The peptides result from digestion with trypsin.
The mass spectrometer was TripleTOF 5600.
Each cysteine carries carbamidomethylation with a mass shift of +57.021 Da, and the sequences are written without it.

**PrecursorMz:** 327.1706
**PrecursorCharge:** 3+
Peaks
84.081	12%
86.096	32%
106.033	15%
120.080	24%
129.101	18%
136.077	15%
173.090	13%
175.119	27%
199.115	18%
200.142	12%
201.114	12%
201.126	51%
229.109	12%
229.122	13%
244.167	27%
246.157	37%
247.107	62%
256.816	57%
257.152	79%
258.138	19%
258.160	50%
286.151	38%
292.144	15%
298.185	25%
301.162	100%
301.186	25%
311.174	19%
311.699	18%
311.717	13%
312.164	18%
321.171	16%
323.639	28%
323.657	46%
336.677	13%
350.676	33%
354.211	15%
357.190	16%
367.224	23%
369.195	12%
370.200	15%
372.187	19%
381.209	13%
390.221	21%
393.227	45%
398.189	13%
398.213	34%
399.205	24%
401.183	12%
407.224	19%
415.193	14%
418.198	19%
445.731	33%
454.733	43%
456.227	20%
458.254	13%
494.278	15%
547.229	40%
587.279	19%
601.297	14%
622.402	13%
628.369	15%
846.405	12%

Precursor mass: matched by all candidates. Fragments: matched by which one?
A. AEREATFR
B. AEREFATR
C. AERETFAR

Best fit: C

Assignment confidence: 99%
Ion assignments: imm(F) at 120.080, a2 at 173.090, y1 at 175.119, y2 at 246.157, y5^2+ at 312.164, parent-H2O^3+ at 321.171, b3 at 357.190, y6-H2O^2+ at 381.209, y3 at 393.227, internal ERE at 415.193, y7-H2O^2+ at 445.731, y7^2+ at 454.733, y4 at 494.278, b5 at 587.279